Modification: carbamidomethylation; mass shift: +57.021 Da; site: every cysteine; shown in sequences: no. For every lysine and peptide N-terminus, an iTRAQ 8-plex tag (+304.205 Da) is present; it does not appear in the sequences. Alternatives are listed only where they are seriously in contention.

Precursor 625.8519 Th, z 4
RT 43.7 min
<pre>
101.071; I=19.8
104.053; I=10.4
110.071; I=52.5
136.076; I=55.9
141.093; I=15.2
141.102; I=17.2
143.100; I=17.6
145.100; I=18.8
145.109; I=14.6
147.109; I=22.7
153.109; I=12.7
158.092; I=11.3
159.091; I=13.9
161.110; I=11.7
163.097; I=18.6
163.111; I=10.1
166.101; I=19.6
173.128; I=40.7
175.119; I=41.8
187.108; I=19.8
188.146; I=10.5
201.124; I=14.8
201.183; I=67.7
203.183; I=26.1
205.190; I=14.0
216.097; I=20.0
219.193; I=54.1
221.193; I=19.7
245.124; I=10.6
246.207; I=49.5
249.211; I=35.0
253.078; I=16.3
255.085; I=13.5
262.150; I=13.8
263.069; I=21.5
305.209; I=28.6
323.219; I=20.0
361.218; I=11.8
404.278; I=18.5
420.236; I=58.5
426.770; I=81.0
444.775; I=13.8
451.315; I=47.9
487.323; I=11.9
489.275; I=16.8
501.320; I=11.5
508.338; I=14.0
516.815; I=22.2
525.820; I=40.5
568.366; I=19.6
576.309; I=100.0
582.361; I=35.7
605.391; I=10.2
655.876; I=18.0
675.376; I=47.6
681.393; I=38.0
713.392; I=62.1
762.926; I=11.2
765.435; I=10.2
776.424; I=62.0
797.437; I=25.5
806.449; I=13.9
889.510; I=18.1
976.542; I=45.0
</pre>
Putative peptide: DKPTIM(+15.99)DVSLTVSQVSR [almost certain, 99%]
Mods: oxidation on M6
Molecular formula: C93[13C]14H186N28[15N]2O35S
Precursor mass error: -1.7 ppm
Share of listed intensity explained: 53%
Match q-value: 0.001
Neutral mass: 2499.378 Da
Ion assignments: y1 (175.119), y2 (262.150), y3 (361.218), y4 (489.275), y5 (576.309), y6 (675.376), y7 (776.424), y8 (889.510), y9 (976.542), b1 (420.236), b2²⁺ (426.770), b4²⁺ (525.820), b5²⁺ (582.361), b6²⁺ (655.876), b7²⁺ (713.392), b8²⁺ (762.926), b9²⁺ (806.449), y1-NH3 (158.092), y2-NH3 (245.124), b4-H2O²⁺ (516.815), b9-H2O²⁺ (797.437), internal SL-CO (173.128), internal VS (187.108), internal SL (201.124), internal SQ (216.097), internal M(+15.99)D (263.069), imm(Q) (101.071), imm(M) (104.053), whole tag (305.209)

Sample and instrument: Sample organism: Prorocentrum donghaiense. The study asks how temperature changes the proteome of the marine dinoflagellate Prorocentrum donghaiense. Cultures were acclimated semi-continuously at 19, 22, 25 and 28 °C, and two biological replicates per temperature were combined in one iTRAQ 8-plex set that was fractionated before LC-MS/MS. Conditions of this sample: material: cells; medium: K medium in filtered seawater (30 psu); itraq mix: 19, 22, 25 and 28 °C, two biological replicates each. Protein digestion was performed with trypsin. Spectra were recorded on Q Exactive using HCD fragmentation.